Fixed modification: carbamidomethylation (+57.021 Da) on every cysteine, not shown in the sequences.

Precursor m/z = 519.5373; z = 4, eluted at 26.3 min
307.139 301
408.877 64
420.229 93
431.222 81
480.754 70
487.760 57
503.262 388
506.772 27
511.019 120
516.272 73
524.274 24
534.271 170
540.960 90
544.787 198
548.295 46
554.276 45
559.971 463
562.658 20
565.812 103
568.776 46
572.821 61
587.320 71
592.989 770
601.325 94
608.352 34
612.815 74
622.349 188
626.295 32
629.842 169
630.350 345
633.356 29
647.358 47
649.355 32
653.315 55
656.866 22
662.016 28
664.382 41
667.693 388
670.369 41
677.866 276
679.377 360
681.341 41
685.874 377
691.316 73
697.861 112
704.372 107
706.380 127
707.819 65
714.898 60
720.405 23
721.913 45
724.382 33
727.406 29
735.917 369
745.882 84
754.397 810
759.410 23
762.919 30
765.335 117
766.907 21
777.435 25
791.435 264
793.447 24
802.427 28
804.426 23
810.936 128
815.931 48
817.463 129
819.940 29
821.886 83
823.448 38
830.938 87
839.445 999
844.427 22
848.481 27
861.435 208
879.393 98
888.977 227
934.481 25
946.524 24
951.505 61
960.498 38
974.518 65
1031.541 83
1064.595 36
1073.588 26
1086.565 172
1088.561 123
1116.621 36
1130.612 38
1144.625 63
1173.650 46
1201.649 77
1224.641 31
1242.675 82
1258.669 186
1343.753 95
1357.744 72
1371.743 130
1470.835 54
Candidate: GQIVGIHQRPGDLGLNICK
P(correct): 0.99
Other contenders: none close
Modifications: only the fixed ones; Explained intensity: 55%; Neutral mass: 2074.120 Da; Order not shown by the fragments: G1-I3, P10-D12, C18-K19
Fragment annotation: 307.139 -> y2; 420.229 -> y3; 503.262 -> y13(3+); 534.271 -> y4; 540.960 -> y14(3+); 559.971 -> y15(3+); 592.989 -> y16(3+); 629.842 -> b12(2+); 647.358 -> y5; 677.866 -> b13-NH3(2+); 685.874 -> y12(2+); 704.372 -> y6; 706.380 -> b14-NH3(2+); 714.898 -> b14(2+); 745.882 -> y13-NH3(2+); 754.397 -> y13(2+); 762.919 -> b15-NH3(2+); 802.427 -> y14-NH3(2+); 810.936 -> y14(2+); 817.463 -> y7; 819.940 -> b16-NH3(2+); 830.938 -> y15-NH3(2+); 839.445 -> y15(2+); 888.977 -> y16(2+); 1086.565 -> y10; 1224.641 -> y11-H2O; 1242.675 -> y11; 1258.669 -> b12; 1343.753 -> a13; 1371.743 -> b13

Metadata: Species sampled: Arabidopsis thaliana. Conditions of this sample: material: rosette leaf, StrepTactin affinity eluate. The digesting enzyme was trypsin. The mass spectrometer was Q Exactive.